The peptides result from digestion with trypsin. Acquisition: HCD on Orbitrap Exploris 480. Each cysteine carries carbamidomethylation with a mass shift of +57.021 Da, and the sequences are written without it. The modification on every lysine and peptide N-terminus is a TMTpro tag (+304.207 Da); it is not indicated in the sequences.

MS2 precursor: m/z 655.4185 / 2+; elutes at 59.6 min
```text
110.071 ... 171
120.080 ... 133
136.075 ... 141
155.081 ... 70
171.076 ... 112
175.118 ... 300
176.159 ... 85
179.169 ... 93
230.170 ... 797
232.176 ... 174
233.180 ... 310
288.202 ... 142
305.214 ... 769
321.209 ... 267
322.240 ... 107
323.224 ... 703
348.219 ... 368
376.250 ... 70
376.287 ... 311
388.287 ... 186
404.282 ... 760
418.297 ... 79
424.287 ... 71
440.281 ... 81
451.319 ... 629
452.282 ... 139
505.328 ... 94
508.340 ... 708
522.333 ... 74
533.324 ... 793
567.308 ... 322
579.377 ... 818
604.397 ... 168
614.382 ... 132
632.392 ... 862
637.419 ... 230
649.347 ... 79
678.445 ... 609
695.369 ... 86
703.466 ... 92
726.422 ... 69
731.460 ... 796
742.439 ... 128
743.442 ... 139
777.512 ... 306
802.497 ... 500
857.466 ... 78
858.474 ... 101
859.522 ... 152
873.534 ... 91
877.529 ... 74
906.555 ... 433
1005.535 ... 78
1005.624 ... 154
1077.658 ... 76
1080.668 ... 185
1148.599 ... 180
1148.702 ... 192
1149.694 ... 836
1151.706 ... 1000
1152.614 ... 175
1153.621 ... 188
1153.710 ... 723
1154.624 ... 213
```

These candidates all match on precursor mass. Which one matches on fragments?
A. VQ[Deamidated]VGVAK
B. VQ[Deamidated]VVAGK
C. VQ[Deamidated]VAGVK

Candidate B, VQ[Deamidated]VVAGK.

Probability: 0.99
Annotation: 632.392 b(3)+ | 579.377 y(3)+ | 731.460 b(4)+ | 533.324 b(2)+ | 305.214 cleaved tag | 404.282 b(1)+ | 508.340 y(2)+ | 451.319 y(1)+ | 678.445 y(4)+ | 802.497 b(5)+ | 906.555 y(6)+ | 376.287 a(1)+ | 777.512 y(5)+ | 604.397 a(3)+ | 859.522 b(6)+ | 614.382 b(3)-H2O+ | 505.328 a(2)+ | 703.466 a(4)+